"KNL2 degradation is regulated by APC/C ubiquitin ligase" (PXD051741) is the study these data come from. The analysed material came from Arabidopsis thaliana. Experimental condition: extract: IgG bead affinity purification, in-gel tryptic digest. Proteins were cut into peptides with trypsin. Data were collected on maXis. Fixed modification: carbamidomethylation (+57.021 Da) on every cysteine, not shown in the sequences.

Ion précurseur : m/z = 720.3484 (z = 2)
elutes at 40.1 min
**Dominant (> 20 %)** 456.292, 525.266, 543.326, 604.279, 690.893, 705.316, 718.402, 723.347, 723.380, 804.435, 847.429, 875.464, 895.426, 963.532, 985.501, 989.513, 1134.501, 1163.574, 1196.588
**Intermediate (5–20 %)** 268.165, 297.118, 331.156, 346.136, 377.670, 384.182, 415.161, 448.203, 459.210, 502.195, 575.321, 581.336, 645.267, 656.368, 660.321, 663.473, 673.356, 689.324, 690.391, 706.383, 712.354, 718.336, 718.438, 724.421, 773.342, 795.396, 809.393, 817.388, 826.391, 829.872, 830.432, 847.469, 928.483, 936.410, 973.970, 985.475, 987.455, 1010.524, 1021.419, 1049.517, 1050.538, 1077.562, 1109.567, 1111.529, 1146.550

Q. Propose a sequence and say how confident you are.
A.
1. EFSSNANFSPLAR: near certain, 99%

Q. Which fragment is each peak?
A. 456.292: y4; 543.326: y5; 690.391: y6; 804.435: y7; 875.464: y8; 989.513: y9; 1163.574: y11; 1146.550: y11-NH3; 346.136: b3-H2O

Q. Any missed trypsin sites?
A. No missed cleavages.